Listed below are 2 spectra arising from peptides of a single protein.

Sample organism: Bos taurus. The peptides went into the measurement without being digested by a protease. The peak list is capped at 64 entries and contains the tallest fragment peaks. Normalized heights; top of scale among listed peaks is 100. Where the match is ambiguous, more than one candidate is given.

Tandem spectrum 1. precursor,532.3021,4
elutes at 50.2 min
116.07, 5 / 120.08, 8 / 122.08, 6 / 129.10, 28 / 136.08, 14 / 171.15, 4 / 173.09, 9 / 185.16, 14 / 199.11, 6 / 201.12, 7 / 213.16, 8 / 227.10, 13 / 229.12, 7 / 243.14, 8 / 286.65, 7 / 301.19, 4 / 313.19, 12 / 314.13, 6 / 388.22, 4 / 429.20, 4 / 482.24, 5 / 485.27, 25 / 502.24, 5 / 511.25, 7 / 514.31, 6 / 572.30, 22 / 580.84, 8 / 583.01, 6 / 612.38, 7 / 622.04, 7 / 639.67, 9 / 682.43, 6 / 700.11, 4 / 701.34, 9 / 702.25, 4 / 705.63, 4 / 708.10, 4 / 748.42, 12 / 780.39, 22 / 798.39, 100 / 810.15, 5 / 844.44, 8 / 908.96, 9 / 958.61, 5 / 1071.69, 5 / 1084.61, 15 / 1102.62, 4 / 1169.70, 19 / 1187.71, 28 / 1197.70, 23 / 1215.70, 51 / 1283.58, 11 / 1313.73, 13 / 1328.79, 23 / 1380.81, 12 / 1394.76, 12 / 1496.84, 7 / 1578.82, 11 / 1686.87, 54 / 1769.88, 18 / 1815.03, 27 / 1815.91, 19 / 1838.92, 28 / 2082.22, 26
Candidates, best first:
1) EQKKLFISAGLLPESPSKPG	0.99
Fragment annotation: 120.08 immonium F, 173.09 y2, 243.14 y5 2+, 286.65 y6 2+, 301.19 y3, 313.19 int PSK, 314.13 int PES, 388.22 y4, 485.27 y5, 572.30 y6, 701.34 y7, 780.39 y8-H2O, 798.39 y8, 1084.61 b10-H2O, 1102.62 b10, 1187.71 a11, 1197.70 b11-H2O, 1215.70 b11, 1328.79 b12

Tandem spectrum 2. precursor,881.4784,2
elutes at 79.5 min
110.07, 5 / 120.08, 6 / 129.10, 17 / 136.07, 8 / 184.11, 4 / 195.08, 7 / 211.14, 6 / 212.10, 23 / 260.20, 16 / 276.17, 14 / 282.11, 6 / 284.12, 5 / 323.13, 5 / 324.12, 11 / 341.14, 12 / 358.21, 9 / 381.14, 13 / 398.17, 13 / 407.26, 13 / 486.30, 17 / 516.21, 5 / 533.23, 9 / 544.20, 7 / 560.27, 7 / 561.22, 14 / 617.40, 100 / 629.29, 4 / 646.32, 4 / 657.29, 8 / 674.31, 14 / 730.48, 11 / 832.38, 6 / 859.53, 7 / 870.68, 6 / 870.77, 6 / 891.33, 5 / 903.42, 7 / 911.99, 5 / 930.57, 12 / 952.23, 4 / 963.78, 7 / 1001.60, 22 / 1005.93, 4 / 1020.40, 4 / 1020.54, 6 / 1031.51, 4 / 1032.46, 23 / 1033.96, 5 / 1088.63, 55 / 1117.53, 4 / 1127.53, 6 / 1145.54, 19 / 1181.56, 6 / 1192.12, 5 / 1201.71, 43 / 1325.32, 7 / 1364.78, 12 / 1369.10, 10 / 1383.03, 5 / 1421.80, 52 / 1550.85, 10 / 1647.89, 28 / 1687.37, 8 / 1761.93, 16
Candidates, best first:
1) NPEGYLSAAEIPLFKL	0.99
Fragment annotation: 120.08 immonium F, 136.07 immonium Y, 184.11 a2, 195.08 b2-NH3, 211.14 int IP, 212.10 b2, 260.20 y2, 276.17 int FK, 284.12 int PEG, 323.13 b3-H2O, 324.12 b3-NH3, 341.14 b3, 358.21 int PLF, 381.14 b4-NH3, 398.17 b4, 407.26 y3, 486.30 int PLFK, 533.23 a5, 544.20 b5-NH3, 560.27 int PEGYL, 561.22 b5, 617.40 y5, 646.32 a6, 657.29 b6-NH3, 674.31 b6, 730.48 y6, 832.38 b8, 859.53 y7, 903.42 b9, 930.57 y8, 1001.60 y9, 1032.46 b10, 1088.63 y10, 1127.53 b11-H2O, 1145.54 b11, 1201.71 y11, 1364.78 y12, 1421.80 y13, 1550.85 y14, 1647.89 y15, 1761.93 prec

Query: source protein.
Protein GPR108 (GPR108, Q148L1).

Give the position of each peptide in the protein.
EQKKLFISAGLLPESPSKPG (133-152), NPEGYLSAAEIPLFKL (253-268).

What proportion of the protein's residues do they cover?
Coverage: 36 of 548 residues, 7%.